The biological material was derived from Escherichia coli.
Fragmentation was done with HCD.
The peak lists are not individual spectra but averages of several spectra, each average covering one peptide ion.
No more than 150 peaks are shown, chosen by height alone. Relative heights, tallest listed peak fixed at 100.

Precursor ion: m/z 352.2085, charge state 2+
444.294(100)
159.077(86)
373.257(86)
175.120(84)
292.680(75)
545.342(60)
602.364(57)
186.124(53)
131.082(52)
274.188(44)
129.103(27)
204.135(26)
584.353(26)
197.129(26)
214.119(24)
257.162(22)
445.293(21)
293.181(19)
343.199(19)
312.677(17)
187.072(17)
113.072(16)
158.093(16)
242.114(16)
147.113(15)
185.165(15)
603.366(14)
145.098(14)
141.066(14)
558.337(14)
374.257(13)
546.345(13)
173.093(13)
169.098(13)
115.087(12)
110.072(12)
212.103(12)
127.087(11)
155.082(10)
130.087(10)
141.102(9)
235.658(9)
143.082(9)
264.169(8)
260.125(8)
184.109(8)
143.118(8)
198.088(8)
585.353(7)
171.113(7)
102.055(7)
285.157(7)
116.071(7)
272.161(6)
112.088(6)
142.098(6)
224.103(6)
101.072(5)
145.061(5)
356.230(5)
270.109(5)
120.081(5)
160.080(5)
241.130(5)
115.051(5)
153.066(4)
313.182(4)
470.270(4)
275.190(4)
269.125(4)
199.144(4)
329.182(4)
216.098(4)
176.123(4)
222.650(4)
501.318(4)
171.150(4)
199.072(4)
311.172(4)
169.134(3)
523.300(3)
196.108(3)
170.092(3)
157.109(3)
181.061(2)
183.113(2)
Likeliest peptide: TGTAVVR [confident]
Formula: C29H54N10O10
Calculated monoisotopic mass: 702.4024 Da
Matched intensity: 66%
From protein: L-asparaginase 2 (ansB, P00805)
Position in protein: 285-291
Protein's organism: Escherichia coli
Marked peaks:
mz,ion
175.120,y1
274.188,y2
373.257,y3
444.294,y4
222.650,y4^2
545.342,y5
602.364,y6
159.077,b2
260.125,b3
157.109,y1-H2O
158.093,y1-NH3
257.162,y2-NH3
356.230,y3-NH3
264.169,y5-H2O^2
584.353,y6-H2O
292.680,y6-H2O^2
141.066,b2-H2O
242.114,b3-H2O
131.082,a2
143.118,internal AV-CO
145.098,internal TA-CO
155.082,internal TA-H2O
171.113,internal AV
171.150,internal VV-CO
173.093,internal TA
199.144,internal VV
272.161,internal TAV
329.182,internal GTAV
112.088,imm. R-NH3
160.080,b2+i
176.123,y1+i
275.190,y2+i
293.181,y6-H2O^2+i
374.257,y3+i
445.293,y4+i
546.345,y5+i
585.353,y6-H2O+i
603.366,y6+i